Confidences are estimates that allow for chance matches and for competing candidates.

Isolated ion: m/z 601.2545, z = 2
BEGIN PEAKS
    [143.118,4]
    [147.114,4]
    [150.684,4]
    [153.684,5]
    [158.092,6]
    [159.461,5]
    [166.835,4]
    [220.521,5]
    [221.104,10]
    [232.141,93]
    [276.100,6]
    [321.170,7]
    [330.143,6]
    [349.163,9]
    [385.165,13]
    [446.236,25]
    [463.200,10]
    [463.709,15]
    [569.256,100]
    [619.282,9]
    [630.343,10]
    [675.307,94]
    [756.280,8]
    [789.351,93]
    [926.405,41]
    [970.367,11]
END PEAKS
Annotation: y2 +GR = 232.14; y4 +VD = 446.24; y7 +GGD = 675.31; y8 +N = 789.35; y9 +H = 926.41; y9^2 = 463.71; b3 +GAM[+15.9949] = 276.10; b8 = 756.28; b10 +VD = 970.37; y1-17 = 158.09; y3-17 = 330.14; b4-64 = 349.16; p-64^2 = 569.26
Putative peptide: GAM[+15.9949]HNGGDVDGR
Confidence in the match: highly likely
Mods: oxidation on M3
Formula: C45H72N18O19S
Matched intensity: 85%
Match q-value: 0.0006
Stretches of unproven order: G1-M3, G6-D8, V9-D10, G11-R12

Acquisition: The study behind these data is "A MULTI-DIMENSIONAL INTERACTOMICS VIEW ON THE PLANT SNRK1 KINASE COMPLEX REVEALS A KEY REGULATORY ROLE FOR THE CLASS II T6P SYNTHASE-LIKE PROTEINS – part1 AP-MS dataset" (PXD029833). Sample: Arabidopsis thaliana. The peptides result from digestion with trypsin.